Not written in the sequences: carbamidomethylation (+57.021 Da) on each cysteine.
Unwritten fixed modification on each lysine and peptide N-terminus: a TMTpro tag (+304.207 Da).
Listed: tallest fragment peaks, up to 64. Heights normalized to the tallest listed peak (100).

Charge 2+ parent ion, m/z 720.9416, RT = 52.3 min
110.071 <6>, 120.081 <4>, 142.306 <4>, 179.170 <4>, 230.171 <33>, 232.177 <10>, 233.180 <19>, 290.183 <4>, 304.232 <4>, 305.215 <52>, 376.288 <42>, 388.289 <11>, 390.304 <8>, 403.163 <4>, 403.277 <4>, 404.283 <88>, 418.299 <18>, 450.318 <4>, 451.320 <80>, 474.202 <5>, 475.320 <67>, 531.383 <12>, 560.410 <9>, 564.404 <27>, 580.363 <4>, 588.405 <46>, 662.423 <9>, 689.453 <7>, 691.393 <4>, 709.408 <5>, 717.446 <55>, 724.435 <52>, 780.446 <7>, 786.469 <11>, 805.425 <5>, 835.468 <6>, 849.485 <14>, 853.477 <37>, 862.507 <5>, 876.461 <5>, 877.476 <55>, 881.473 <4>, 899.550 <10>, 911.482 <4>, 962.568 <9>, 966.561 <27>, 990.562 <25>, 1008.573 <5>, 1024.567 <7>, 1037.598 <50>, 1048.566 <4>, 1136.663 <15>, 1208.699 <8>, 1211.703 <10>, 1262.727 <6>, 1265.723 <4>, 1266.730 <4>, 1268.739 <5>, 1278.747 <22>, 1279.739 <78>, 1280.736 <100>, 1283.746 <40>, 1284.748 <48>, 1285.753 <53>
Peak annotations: 305.215 is cleaved tag, 376.288 is a1, 403.163 is int. LEC, 404.283 is b1, 451.320 is y1, 474.202 is int. ALEC, 475.320 is b2, 560.410 is a3, 564.404 is y2, 588.405 is b3, 689.453 is a4, 717.446 is b4, 724.435 is y3, 835.468 is y4-H2O, 849.485 is a5, 853.477 is y4, 877.476 is b5, 962.568 is a6, 966.561 is y5, 990.562 is b6, 1037.598 is y6
Leading candidate: VALECIK
Probability: 99%
Theoretical neutral mass: 1439.8667 Da
Precursor neutral mass: 1439.869 Da
Another precursor seems to contribute: LLMAEEK/2 at m/z 721.43, with 531.383 is b2, 580.363 is y2, 662.423 is b3, 709.408 is y3, 780.446 is y4, 862.507 is b5, 911.482 is y5, 1024.567 is y6

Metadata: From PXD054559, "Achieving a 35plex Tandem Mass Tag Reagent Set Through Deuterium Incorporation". The sample was sourced from Homo sapiens. The sample: material: cells. Digestion enzyme: trypsin. The data were collected using HCD fragmentation.